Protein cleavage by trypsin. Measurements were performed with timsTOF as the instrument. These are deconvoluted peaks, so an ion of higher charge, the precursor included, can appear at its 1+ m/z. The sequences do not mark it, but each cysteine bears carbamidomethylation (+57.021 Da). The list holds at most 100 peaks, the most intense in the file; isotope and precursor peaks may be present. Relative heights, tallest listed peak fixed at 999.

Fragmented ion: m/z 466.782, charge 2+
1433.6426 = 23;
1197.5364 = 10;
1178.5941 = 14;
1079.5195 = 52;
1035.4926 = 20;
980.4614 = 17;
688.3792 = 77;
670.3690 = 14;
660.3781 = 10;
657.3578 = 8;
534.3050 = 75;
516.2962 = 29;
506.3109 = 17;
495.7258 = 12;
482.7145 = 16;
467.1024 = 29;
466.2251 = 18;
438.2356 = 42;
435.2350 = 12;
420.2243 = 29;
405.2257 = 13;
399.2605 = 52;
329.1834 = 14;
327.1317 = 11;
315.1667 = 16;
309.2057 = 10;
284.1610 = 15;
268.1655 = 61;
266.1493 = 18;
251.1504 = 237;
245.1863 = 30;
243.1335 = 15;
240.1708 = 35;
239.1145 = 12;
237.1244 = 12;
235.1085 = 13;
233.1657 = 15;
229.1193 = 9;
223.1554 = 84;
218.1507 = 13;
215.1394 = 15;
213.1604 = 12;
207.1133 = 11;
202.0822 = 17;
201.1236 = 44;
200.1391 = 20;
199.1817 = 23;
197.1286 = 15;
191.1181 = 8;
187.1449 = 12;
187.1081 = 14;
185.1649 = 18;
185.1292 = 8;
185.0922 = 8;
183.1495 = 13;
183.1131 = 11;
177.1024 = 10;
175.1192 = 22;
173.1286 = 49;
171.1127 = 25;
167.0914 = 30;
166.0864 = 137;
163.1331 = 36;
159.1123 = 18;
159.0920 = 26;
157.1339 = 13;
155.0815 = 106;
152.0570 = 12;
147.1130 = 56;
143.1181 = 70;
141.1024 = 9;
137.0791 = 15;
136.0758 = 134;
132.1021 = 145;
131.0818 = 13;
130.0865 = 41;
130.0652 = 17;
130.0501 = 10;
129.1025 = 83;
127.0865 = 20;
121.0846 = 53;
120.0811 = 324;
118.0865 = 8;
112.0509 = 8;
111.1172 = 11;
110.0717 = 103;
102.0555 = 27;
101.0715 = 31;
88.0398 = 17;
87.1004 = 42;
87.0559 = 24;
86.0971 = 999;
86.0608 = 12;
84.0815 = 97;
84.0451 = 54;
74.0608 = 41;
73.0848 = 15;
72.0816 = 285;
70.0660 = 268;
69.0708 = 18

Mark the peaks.
  132.10 y1 +L
  245.19 y2 +L
  399.26 y4 +PG
  251.15 b2 +HL
  435.24 b4 +PS
  534.31 b5 +V
  688.38 b7 +PG
  516.30 b5-18
  670.37 b7-18
  223.16 a2
  506.31 a5
  127.09 internal PG-28
  143.12 internal GL-28
  155.08 internal PG
  159.11 internal SV-28
  171.11 internal GL
  185.09 internal PS
  187.11 internal SV
  197.13 internal VP
  266.15 internal PSV-18
  268.17 internal PGL
  284.16 internal PSV
  438.24 internal PSVPG
  70.07 imm(P)
  72.08 imm(V)
  86.10 imm(L/I)
  110.07 imm(H)
  73.08 imm(V) isotope
  87.10 imm(L/I) isotope

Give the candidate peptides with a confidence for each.
HLPSVPGLL - probable